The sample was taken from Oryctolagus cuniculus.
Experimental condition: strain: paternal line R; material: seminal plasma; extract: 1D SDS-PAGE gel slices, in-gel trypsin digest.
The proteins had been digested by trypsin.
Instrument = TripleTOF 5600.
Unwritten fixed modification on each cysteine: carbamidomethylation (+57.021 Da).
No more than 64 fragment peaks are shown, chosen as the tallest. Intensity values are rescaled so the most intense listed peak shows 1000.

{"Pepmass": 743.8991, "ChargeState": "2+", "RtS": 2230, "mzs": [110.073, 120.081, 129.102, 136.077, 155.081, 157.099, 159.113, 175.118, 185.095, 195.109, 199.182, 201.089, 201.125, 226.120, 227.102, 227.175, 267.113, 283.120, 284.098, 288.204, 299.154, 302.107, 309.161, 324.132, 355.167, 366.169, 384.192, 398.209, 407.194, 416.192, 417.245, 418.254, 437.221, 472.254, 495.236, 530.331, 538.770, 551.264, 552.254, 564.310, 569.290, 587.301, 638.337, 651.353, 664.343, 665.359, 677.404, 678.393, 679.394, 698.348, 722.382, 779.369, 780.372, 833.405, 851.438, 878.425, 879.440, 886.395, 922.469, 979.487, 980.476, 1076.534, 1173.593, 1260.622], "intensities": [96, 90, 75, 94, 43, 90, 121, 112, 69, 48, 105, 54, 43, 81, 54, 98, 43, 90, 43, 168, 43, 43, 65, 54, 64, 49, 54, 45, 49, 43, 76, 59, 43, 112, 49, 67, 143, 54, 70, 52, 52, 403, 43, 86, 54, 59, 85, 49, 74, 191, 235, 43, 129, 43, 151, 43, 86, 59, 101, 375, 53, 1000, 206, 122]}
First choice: LLSPPGAEASFELR
Confidence: 99%
Mods: none | Chemical formula: C67H107N17O21 | Calculated mass: 1485.7827 Da | Precursor error: +0.6 ppm | Share of listed intensity explained: 57% | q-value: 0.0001 | Protein's organism: Oryctolagus cuniculus | Residues the ladder does not order: none
Annotated peaks:
1076.534 → y10
587.301 → y11++
979.487 → y9
722.382 → y6
1173.593 → y11
288.204 → y2
851.438 → y7
538.770 → y10++
1260.622 → y12
175.118 → y1
199.182 → a2
922.469 → y8
227.175 → b2
120.081 → immonium F
651.353 → y5
226.120 → int. PGA
417.245 → y3
201.089 → int. AE
564.310 → y4
201.125 → int. LS
155.081 → int. PG
833.405 → y7-H2O